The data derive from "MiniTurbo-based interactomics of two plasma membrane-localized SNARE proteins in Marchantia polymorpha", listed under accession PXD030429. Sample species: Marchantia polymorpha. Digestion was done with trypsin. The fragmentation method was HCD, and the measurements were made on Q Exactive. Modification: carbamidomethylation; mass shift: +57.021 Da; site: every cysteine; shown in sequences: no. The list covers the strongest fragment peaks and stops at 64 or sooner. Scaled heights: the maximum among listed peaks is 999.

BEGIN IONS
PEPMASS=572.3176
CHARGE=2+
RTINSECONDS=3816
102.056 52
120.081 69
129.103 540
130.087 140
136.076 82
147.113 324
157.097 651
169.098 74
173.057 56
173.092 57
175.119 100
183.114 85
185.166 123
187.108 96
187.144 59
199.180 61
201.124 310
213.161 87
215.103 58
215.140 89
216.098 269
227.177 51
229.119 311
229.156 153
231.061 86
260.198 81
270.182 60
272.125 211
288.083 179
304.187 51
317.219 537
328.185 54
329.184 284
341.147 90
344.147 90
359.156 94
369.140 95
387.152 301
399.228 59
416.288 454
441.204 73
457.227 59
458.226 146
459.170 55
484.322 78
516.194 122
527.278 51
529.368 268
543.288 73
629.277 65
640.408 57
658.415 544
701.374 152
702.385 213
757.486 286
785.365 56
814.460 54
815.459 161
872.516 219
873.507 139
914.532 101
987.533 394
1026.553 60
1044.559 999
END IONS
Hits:
1. VGDDVEIVGLK, secure, 99%
Molecular formula: C50H86N12O18 | Monoisotopic mass: 1142.6183 Da | Bonds covered: 10 of 10 | Observed mass: 1142.621 Da | Order not fixed by the main ion series: none
Matched peaks: 102.056 is imm E, 129.103 is a2, 130.087 is y1-NH3, 147.113 is y1, 157.097 is b2, 173.057 is internal GD, 185.166 is internal IV-CO, 187.108 is internal DV-CO, 213.161 is internal IV, 215.103 is internal DV, 231.061 is internal DD, 260.198 is y2, 270.182 is internal IVG, 272.125 is b3, 288.083 is internal GDD, 317.219 is y3, 344.147 is internal DVE, 359.156 is a4, 369.140 is b4-H2O, 387.152 is b4, 416.288 is y4, 457.227 is internal DVEI, 459.170 is internal DDVE, 529.368 is y5, 640.408 is y6-H2O, 658.415 is y6, 757.486 is y7, 872.516 is y8, 987.533 is y9, 1026.553 is y10-H2O, 1044.559 is y10
Likely co-fragmented peptide: EVVLGCPIVR (2+), giving 175.119 is y1, 229.119 is b2, 328.185 is b3, 484.322 is y4, 701.374 is y6, 814.460 is y7